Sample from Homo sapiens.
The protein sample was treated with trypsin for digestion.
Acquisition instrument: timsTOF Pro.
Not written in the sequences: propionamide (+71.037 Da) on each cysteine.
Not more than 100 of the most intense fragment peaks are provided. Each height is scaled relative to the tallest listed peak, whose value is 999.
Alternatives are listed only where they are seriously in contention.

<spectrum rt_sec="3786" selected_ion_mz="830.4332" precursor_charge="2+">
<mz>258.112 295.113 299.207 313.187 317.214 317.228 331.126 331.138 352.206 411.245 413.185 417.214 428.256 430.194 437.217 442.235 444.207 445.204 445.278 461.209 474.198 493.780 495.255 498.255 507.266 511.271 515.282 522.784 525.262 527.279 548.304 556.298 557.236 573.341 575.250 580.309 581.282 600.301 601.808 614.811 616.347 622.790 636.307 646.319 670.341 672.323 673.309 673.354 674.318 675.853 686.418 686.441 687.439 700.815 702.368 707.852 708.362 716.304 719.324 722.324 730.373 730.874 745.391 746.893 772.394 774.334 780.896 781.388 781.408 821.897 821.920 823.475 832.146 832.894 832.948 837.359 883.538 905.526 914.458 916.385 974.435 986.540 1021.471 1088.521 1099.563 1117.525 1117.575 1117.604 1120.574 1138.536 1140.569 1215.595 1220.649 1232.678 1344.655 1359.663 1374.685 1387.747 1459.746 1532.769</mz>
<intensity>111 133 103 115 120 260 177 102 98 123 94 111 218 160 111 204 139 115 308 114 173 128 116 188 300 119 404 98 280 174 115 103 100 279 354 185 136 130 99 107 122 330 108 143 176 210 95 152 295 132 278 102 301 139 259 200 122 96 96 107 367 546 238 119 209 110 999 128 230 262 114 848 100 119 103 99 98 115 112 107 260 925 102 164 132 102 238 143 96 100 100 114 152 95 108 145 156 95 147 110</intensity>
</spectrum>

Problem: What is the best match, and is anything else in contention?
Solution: VTGGDLMYHIQQLGK (prob. 0.99)

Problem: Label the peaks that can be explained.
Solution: y3 at 317.214 | y4 at 445.278 | y5 at 573.341 | y6 at 686.418 | y7 at 823.475 | y8 at 986.540 | y8 2+ at 493.780 | y9 at 1117.575 | y11 2+ at 673.354 | y13 at 1459.746 | y13 2+ at 730.373 | y14 2+ at 780.896 | b5 at 430.194 | b7 at 674.318 | b9 at 974.435 | b11 at 1215.595 | b12 2+ at 672.323 | y3-H2O at 299.207 | y4-NH3 at 428.256 | y14-NH3 2+ at 772.394 | b6-H2O at 525.262 | a7 at 646.319 | precursor-NH3 2+ at 821.920 | int TGGD at 331.126 | int HIQQ at 507.266 | y13 2+ M+1 at 730.874

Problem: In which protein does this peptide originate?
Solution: Protein kinase C gamma type (PRKCG, P05129), residues 437 to 451.

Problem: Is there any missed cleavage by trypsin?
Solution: None were missed.